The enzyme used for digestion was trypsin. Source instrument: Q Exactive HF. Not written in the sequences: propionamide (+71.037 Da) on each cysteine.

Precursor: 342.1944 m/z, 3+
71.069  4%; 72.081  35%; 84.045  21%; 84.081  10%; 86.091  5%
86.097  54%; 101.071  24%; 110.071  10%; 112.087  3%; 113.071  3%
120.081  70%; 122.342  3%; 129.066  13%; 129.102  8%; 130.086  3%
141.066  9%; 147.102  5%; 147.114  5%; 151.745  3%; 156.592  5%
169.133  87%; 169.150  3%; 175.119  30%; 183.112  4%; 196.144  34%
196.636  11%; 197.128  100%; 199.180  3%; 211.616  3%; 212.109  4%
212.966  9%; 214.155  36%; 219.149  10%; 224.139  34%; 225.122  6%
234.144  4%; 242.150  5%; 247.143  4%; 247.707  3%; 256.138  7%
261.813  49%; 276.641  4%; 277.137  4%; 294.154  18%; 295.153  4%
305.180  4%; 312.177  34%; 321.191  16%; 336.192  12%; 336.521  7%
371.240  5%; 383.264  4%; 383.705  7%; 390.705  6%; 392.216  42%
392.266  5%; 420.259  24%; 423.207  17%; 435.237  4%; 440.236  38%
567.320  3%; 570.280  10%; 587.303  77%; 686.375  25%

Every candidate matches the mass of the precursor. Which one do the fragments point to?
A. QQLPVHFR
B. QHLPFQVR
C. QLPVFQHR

C (QLPVFQHR). The b and y ions that match come to 1 for A, 1 for B and 9 for C.

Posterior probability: 99%
Labelled peaks: 72.081 = imm. V; 84.045 = imm. Q-NH3; 86.097 = imm. L/I; 101.071 = a1; 110.071 = imm. H; 112.087 = imm. R-NH3; 120.081 = imm. F; 156.592 = y2(2+); 169.133 = int(PV-CO); 175.119 = y1; 197.128 = int(PV); 212.109 = y3-NH3(2+); 214.155 = a2; 219.149 = int(VF-CO); 224.139 = b2-H2O; 225.122 = b2-NH3; 242.150 = b2; 247.143 = int(VF); 261.813 = y6(3+); 294.154 = y4(2+); 295.153 = y2-NH3; 312.177 = y2; 321.191 = b3-H2O; 336.192 = parent-H2O(3+); 336.521 = parent-NH3(3+); 383.705 = y6-NH3(2+); 392.216 = y6(2+); 420.259 = b4-H2O; 423.207 = y3-NH3; 440.236 = y3; 570.280 = y4-NH3; 587.303 = y4; 686.375 = y5